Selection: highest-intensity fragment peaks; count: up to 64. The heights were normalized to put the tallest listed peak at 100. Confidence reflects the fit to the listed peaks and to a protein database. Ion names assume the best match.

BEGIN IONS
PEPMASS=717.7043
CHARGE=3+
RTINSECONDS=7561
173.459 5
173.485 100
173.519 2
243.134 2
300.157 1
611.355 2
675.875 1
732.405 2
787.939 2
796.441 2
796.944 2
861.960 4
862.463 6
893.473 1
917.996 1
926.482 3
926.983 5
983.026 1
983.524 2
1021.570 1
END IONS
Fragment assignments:
mz,ion
893.47,y7
1021.57,y8
611.36,y10²⁺
675.88,y11²⁺
732.41,y12²⁺
796.44,y13²⁺
861.96,y14²⁺
926.48,y15²⁺
983.03,y16²⁺
300.16,b3
796.94,y13²⁺ isotope
862.46,y14²⁺ isotope
926.98,y15²⁺ isotope
983.52,y16²⁺ isotope
Plausible peptides:
#1 ADLEMQIESLKEELAYLR (0.90)
Modified residues: none
Explained intensity: 23%
Backbone bonds with an ion: 9 of 17
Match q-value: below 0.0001
Measured neutral mass: 2150.091 Da
Residues whose order the peaks leave open: A1-D2, S9-L10, E12-R18

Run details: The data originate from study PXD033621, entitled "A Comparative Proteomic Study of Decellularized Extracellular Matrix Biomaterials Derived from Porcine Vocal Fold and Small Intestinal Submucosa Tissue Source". The sample analysed here came from Sus scrofa. Sample details: material: vocal fold; treatment: decellularized. The sample was digested using trypsin. The spectra were recorded on Orbitrap Fusion.